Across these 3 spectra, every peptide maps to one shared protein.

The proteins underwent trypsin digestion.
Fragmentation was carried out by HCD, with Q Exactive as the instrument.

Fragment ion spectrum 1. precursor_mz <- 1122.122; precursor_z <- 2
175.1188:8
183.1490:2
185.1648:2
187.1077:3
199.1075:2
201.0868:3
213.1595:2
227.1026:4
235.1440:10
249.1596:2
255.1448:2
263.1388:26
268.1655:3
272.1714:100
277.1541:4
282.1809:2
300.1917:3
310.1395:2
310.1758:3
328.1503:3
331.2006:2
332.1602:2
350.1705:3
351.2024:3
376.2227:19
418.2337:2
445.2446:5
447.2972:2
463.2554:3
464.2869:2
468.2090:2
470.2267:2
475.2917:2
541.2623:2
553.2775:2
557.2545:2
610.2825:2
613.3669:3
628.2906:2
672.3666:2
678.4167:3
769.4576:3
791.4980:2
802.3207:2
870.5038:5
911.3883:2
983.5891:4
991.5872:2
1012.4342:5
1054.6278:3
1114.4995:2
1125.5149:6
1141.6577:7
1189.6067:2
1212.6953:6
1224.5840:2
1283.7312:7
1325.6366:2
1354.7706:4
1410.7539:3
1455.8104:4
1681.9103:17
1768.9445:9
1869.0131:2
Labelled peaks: 272.17 (y2); 263.14 (b2); 376.22 (b3); 1681.91 (y17); 235.14 (a2); 1768.94 (y18); 175.12 (y1); 1141.66 (y11); 1283.73 (y13); 1212.70 (y12); 870.50 (y8); 277.15 (internal-YL); 227.10 (internal-PE); 1354.77 (y14); 1455.81 (y15); 983.59 (y9); 613.37 (y5); 300.19 (internal-LVS); 328.15 (internal-PET); 1054.63 (y10); 769.46 (y7); 187.11 (internal-VS); 463.26 (internal-YLVS); 249.16 (internal-YL-CO); 185.16 (internal-LV-CO); 213.16 (internal-LV); 470.23 (internal-PETAA); 255.14 (y2-NH3); 541.26 (internal-PETAAA); 1189.61 (b12); 310.14 (internal-PET-H2O); 475.29 (b4); 447.30 (a4); 282.18 (internal-LVS-H2O); 199.11 (internal-PE-CO)
Proposed sequence: VYLVSPETAAASAITGVLIDPR
Probability: 99%

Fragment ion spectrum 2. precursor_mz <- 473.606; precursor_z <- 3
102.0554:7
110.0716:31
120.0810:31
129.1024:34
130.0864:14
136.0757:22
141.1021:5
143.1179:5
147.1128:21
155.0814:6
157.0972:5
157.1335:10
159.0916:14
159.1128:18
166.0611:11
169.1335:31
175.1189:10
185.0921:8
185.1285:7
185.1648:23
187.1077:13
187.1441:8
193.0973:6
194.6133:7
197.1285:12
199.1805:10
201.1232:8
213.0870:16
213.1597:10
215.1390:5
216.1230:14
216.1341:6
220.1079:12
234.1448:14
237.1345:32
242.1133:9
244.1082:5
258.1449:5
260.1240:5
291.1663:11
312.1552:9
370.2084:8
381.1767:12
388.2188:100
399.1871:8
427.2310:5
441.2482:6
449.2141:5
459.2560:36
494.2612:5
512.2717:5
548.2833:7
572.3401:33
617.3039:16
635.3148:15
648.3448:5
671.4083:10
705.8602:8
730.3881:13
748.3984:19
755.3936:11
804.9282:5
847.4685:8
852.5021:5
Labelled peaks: 388.22 (y4); 459.26 (y5); 129.10 (y1-H2O); 572.34 (y6); 237.13 (b2); 110.07 (imm(H)); 185.16 (internal-LV-CO); 147.11 (y1); 748.40 (b7); 159.11 (internal-VS-CO); 617.30 (b6-H2O); 213.09 (internal-PD); 635.31 (b6); 130.09 (y1-NH3); 234.14 (y2); 187.11 (internal-VS); 730.39 (b7-H2O); 291.17 (y3); 671.41 (y7); 213.16 (internal-LV); 157.13 (internal-IA-CO); 312.16 (internal-PDV); 242.11 (internal-PGS); 201.12 (internal-SL); 399.19 (internal-PDVS); 847.47 (b8); 370.21 (y4-H2O); 185.09 (internal-PD-CO); 194.61 (y4²⁺); 548.28 (b5); 185.13 (internal-IA); 441.25 (y5-H2O); 216.13 (y2-H2O); 155.08 (internal-PG); 449.21 (b4); 512.27 (internal-PDVSL)
Proposed sequence: VHPDVSLVIAPGSK
Probability: 99%

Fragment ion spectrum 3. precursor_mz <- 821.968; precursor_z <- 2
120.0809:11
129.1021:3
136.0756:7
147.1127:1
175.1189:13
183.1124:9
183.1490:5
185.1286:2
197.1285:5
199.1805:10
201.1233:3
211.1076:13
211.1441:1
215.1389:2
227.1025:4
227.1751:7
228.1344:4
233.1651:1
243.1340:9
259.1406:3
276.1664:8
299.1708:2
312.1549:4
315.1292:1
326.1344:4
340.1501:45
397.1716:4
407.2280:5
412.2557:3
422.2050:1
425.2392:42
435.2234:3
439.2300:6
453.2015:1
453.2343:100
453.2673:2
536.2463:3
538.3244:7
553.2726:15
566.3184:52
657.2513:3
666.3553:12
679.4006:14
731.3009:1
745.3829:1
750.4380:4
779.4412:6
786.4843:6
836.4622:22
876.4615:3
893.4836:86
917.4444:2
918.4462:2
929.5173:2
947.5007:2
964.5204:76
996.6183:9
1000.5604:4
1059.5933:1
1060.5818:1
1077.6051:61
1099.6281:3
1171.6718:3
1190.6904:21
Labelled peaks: 453.23 (b4); 893.48 (y8); 964.52 (y9); 1077.61 (y10); 566.32 (b5); 340.15 (b3); 425.24 (a4); 836.46 (y7); 1190.69 (y11); 553.27 (y4); 679.40 (b6); 211.11 (b2); 175.12 (y1); 666.36 (y5); 199.18 (internal-II-CO); 183.11 (a2); 243.13 (internal-EI); 276.17 (y2); 538.32 (a5); 227.18 (internal-II); 136.08 (imm(Y)); 439.23 (y3); 779.44 (y6); 750.44 (b7); 228.13 (internal-LN); 312.15 (a3); 876.46 (y8-NH3); 536.25 (y4-NH3); 435.22 (b4-H2O); 259.14 (y2-NH3); 185.13 (internal-LA); 215.14 (internal-EI-CO); 299.17 (internal-LAGG); 947.50 (y9-NH3); 1059.59 (y10-H2O); 422.21 (y3-NH3); 1060.58 (y10-NH3)
Proposed sequence: (pyro)-QVEIILAGGLLNYTR
Probability: 99%

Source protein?
Aconitate hydratase (Cthe_3158, A3DK74, Acetivibrio thermocellus).

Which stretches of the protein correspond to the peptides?
VHPDVSLVIAPGSK (317-330), VYLVSPETAAASAITGVLIDPR (392-413), QVEIILAGGLLNYTR (624-638).

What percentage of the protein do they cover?
The peptides cover 51 of the 642 residues, i.e. 8%.